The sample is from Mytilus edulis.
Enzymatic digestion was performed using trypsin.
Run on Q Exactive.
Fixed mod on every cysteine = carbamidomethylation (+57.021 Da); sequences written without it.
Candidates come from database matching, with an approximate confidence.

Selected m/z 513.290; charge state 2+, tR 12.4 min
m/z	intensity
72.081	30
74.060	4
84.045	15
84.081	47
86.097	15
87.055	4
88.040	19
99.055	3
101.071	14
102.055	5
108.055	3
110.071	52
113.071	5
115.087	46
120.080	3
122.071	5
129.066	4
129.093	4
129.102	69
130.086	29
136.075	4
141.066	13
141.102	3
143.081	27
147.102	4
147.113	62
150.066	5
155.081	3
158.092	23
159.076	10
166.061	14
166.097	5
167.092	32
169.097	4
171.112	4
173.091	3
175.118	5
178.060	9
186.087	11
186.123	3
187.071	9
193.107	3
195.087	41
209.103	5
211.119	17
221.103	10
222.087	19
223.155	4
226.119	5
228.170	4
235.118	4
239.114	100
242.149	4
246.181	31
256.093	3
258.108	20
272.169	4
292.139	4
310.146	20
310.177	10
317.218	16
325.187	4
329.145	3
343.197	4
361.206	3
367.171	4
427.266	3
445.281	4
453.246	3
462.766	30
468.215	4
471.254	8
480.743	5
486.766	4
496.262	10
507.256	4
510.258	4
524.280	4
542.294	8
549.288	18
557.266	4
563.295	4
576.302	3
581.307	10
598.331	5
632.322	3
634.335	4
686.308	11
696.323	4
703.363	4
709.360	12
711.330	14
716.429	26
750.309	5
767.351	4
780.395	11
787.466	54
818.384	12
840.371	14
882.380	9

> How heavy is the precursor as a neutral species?
1024.565 Da. Working: subtract the proton mass 1.00728 from the m/z, then multiply by 2.

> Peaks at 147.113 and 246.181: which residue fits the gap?
The gap amounts to 99.068; the matching residue is valine (V) at residue mass 99.068.

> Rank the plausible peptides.
1) THAGTLQAVK (0.99)

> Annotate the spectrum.
72.081 imm(V)
74.060 a1+
84.045 imm(Q-NH3)
84.081 imm(K-NH3)
86.097 imm(L/I)
101.071 imm(Q)
110.071 imm(H)
129.066 AG internal
129.102 y1-H2O+
130.086 y1-NH3+
141.066 GT-H2O internal
147.113 y1+
159.076 GT internal
171.112 AV internal
209.103 HA internal
211.119 a2+
221.103 b2-H2O+
228.170 y2-H2O+
239.114 b2+
242.149 LQ internal
246.181 y2+
292.139 b3-H2O+
317.218 y3+
325.187 TLQ-H2O internal
343.197 TLQ internal
367.171 b4+
427.266 y4-H2O+
445.281 y4+
462.766 y9++
468.215 b5+
563.295 b6-H2O+
581.307 b6+
709.360 b7+
716.429 y7+
780.395 b8+
787.466 y8+

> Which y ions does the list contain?
y1, y2, y3, y4, y7, y8 and y9.

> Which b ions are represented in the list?
b2, b4, b5, b6, b7 and b8.

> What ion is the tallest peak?
mz=239.114; ion=b2+; description=the first 2 residues (TH), charge 1+